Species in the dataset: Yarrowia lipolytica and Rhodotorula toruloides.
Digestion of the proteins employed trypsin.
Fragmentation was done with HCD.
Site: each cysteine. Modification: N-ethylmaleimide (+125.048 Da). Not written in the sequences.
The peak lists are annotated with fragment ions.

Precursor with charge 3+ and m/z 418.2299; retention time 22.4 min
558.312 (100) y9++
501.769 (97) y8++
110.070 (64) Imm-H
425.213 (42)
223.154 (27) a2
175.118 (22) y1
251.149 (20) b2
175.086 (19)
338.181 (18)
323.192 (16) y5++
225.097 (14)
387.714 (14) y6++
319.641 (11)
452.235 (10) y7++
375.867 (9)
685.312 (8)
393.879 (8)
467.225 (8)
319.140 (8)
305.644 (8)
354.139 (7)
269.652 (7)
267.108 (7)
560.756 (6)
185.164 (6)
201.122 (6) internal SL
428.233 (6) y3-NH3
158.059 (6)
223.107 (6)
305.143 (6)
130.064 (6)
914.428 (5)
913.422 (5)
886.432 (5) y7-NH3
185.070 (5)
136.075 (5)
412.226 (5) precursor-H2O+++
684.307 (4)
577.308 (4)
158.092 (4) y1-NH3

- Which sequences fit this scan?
  HLVEESLNRR
Match probability: 99%

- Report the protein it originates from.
  Maintenance of mitochondrial morphology protein 1 (MMM1, A0A0K3CAB4, Rhodotorula toruloides), residues 188 to 197.